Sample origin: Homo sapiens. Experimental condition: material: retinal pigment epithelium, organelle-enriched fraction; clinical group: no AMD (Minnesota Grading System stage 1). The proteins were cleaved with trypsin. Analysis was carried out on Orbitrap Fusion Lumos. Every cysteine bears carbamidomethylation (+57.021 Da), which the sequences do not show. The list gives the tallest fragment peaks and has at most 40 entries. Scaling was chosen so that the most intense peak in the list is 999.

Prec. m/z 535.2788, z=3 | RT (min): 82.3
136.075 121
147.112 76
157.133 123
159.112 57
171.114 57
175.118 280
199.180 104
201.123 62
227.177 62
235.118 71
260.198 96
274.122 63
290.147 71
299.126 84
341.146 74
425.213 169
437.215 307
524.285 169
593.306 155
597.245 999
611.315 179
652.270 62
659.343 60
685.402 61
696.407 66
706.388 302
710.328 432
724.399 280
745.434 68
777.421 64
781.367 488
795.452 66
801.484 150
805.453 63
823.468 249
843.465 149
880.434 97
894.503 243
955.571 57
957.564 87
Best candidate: SVTHVSLVALCFDR
Certainty: very strong, 99%
PTMs: only the fixed ones
Formula: C70H114N20O21S
Precursor error: -2.6 ppm
From protein: Bridge-like lipid transfer protein family member 1 (BLTP1, Q2LD37)
Protein positions: 1749-1762
Stretches of unproven order: S1-H4
Fragment assignments: a2 = 159.112; internal VA = 171.114; y1 = 175.118; internal VT = 201.123; internal LC = 274.122; y2 = 290.147; y4++ = 299.126; b4 = 425.213; y3 = 437.215; b5 = 524.285; b6-H2O = 593.306; y4 = 597.245; b6 = 611.315; a7 = 696.407; b7-H2O = 706.388; y5 = 710.328; b7 = 724.399; y6 = 781.367; b8-H2O = 805.453; b8 = 823.468; y7 = 880.434; b9 = 894.503